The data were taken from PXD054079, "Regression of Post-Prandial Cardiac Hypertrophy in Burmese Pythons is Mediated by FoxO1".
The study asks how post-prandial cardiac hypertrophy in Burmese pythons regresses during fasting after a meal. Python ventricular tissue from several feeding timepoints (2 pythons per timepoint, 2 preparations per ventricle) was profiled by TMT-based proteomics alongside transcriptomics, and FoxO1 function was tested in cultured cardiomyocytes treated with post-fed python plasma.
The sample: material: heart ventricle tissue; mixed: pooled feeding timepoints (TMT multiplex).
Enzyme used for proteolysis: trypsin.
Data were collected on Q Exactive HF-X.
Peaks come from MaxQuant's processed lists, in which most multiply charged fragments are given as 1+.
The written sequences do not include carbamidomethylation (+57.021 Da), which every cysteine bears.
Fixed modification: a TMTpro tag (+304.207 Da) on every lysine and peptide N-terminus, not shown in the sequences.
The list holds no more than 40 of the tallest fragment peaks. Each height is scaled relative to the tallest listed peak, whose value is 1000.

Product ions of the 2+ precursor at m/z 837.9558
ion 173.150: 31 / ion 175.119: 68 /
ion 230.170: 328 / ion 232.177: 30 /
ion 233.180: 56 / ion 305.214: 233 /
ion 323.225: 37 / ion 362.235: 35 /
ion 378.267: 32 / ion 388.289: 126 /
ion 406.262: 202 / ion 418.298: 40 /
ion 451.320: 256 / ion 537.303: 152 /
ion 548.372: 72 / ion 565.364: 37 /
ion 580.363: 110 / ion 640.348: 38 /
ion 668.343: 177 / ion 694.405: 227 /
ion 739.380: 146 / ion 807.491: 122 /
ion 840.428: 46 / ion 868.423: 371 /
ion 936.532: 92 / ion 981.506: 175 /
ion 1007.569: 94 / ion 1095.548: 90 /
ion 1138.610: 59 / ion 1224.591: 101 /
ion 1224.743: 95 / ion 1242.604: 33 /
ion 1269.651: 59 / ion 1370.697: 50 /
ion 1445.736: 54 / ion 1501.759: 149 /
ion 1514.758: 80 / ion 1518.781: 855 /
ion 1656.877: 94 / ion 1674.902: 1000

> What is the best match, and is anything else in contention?
TMMAEINEK
Estimated confidence: 0.99
Alternatives: none

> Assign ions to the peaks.
305.214 intact tag, 378.267 a1, 406.262 b1, 451.320 y1, 537.303 b2, 580.363 y2, 640.348 a3, 668.343 b3, 694.405 y3, 739.380 b4, 807.491 y4, 840.428 a5, 868.423 b5, 936.532 y5, 981.506 b6, 1007.569 y6, 1095.548 b7, 1138.610 y7, 1224.591 b8, 1269.651 y8, 1674.902 precursor